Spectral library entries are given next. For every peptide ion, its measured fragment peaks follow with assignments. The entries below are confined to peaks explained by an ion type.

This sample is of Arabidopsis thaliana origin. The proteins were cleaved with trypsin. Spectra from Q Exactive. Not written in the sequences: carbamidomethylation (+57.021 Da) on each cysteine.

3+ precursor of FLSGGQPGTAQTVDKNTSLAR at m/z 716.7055
155.08 (2) "internal PG"
175.12 (22) "y1"
186.09 (6) "internal GQ"
200.10 (24) "internal AQ"
202.08 (6) "internal SGG"
233.16 (91) "a2"
256.13 (11) "internal PGT"
261.16 (24) "b2"
327.17 (3) "internal PGTA"
330.14 (10) "internal SGGQ"
455.23 (6) "internal PGTAQ"
547.32 (6) "y5"
652.35 (3) "y12^2"
661.36 (27) "y6"
731.39 (7) "y14^2"
770.91 (13) "y15-18^2"
771.40 (26) "y15-17^2"
779.91 (100) "y15^2"
789.46 (51) "y7"
835.43 (3) "y16-17^2"
904.49 (40) "y8"
944.48 (6) "y19^2"
1003.55 (26) "y9"
1104.60 (42) "y10"
1215.64 (6) "y11-17"
1232.66 (25) "y11"
1303.70 (21) "y12"
1461.76 (3) "y14"
1558.81 (29) "y15"
ID confidence: near certain, 99%

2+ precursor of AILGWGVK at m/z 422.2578
72.08 (23) "V immonium"
84.08 (23) "K-17 immonium"
86.10 (100) "L/I immonium"
129.10 (15) "y1-18"
130.09 (7) "y1-17"
147.11 (12) "y1"
157.13 (56) "a2"
159.09 (8) "W immonium"
185.13 (10) "b2"
244.11 (4) "internal GW"
246.18 (2) "y2"
301.13 (4) "internal GWG"
303.20 (7) "y3"
414.21 (6) "internal LGWG"
489.28 (4) "y4"
546.30 (8) "y5"
659.39 (12) "y6"
ID confidence: near certain, 99%